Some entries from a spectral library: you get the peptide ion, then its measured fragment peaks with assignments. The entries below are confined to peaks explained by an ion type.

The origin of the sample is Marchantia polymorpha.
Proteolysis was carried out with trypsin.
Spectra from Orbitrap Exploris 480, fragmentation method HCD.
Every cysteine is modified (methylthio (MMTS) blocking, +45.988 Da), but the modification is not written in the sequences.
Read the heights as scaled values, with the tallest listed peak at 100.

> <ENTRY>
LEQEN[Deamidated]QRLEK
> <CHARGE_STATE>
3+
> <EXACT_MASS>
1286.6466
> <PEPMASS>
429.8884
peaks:
| 129.102 | 85 | "y(1)-18",
| 130.086 | 53 | "y(1)-17",
| 147.113 | 70 | "y(1)",
| 215.139 | 100 | "a(2)",
| 230.113 | 13 | "internal EQ-28",
| 240.098 | 56 | "internal EQ-18",
| 243.134 | 33 | "b(2)",
| 258.108 | 21 | "internal EQ",
| 258.144 | 14 | "y(2)-18",
| 328.197 | 12 | "y(5)-18^2",
| 328.689 | 15 | "y(5)-17^2",
| 337.203 | 64 | "y(5)^2",
| 394.716 | 29 | "y(6)^2",
| 450.215 | 11 | "b(7)^2",
| 514.261 | 35 | "y(8)-18^2",
| 514.755 | 63 | "y(8)-17^2",
| 527.291 | 24 | "internal QRLE",
| 578.783 | 28 | "y(9)-18^2",
| 587.789 | 14 | "y(9)^2",
| 655.385 | 10 | "y(5)-18",
| 656.373 | 12 | "y(5)-17",
| 673.398 | 80 | "y(5)",
| 788.424 | 76 | "y(6)",
| 882.390 | 14 | "b(7)-17",
| 917.468 | 40 | "y(7)"
Probability correct: 99%

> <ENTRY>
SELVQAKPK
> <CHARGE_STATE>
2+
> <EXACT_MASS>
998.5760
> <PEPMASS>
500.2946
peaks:
| 129.102 | 36 | "y(1)-18",
| 130.086 | 2 | "y(1)-17",
| 147.112 | 5 | "y(1)",
| 172.108 | 2 | "internal QA-28",
| 185.165 | 20 | "internal LV-28",
| 189.087 | 56 | "a(2)",
| 200.103 | 8 | "internal QA",
| 200.139 | 17 | "internal AK",
| 213.159 | 8 | "internal LV",
| 217.081 | 100 | "b(2)",
| 226.155 | 9 | "y(2)-18",
| 228.134 | 12 | "internal VQ",
| 244.165 | 37 | "y(2)",
| 277.668 | 2 | "y(5)-17^2",
| 299.171 | 10 | "internal VQA",
| 302.171 | 2 | "a(3)",
| 312.154 | 3 | "b(3)-18",
| 328.197 | 9 | "internal QAK",
| 330.165 | 37 | "b(3)",
| 335.715 | 4 | "y(6)^2",
| 341.218 | 11 | "internal LVQ",
| 372.260 | 12 | "y(3)",
| 392.257 | 5 | "y(7)^2",
| 401.239 | 2 | "a(4)",
| 412.255 | 9 | "internal LVQA",
| 427.266 | 3 | "internal VQAK",
| 429.233 | 4 | "b(4)",
| 443.297 | 16 | "y(4)",
| 447.773 | 2 | "y(8)-18^2",
| 456.778 | 2 | "y(8)^2",
| 554.328 | 16 | "y(5)-17",
| 571.355 | 41 | "y(5)",
| 670.423 | 43 | "y(6)",
| 766.479 | 2 | "y(7)-17",
| 783.507 | 29 | "y(7)"
Probability correct: 99%